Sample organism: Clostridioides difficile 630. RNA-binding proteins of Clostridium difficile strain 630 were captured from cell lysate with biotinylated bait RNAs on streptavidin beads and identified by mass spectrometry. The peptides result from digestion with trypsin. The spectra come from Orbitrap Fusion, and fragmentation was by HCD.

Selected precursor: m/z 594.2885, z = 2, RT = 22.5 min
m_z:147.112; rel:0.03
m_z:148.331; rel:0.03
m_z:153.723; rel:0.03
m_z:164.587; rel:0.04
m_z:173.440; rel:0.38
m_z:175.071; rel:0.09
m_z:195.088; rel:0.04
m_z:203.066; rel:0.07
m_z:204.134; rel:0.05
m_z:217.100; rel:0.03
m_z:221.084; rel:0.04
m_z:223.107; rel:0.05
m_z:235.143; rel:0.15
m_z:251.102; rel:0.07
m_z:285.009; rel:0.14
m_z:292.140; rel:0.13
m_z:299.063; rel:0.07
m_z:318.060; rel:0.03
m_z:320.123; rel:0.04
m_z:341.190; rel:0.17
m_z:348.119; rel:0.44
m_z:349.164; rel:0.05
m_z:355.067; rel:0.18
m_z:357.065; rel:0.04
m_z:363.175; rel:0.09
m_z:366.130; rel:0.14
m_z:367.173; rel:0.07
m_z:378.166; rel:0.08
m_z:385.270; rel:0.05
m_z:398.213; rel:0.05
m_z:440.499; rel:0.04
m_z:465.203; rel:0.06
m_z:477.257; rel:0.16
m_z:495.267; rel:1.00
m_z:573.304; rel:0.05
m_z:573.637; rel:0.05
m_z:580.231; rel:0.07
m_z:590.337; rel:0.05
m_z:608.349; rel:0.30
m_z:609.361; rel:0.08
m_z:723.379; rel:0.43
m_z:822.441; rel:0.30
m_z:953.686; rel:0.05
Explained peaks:
- y1, 147.11
- y2, 204.13
- y3, 341.19
- y4, 398.21
- y5, 495.27
- y6, 608.35
- y7, 723.38
- y8, 822.44
- b2, 203.07
- b3, 366.13
- b4, 465.20
- b5, 580.23
- b3-H2O, 348.12
- a2, 175.07
- int. GH, 195.09
- int. SY-CO, 223.11
- int. SY, 251.10
- int. PGH, 292.14
- int. PGHG, 349.16
- int. YVD, 378.17
Shortlist:
1) DSYVDIPGHGK (confidence 0.99)
Precursor error: +0.5 ppm | Intensity explained: 66% | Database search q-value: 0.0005 | Protein match: Transcriptional regulator, LytR family (CD630_27660, Q183K3) | Position in protein: 96-106 | Organism: Clostridioides difficile | Neutral mass: 1186.562 Da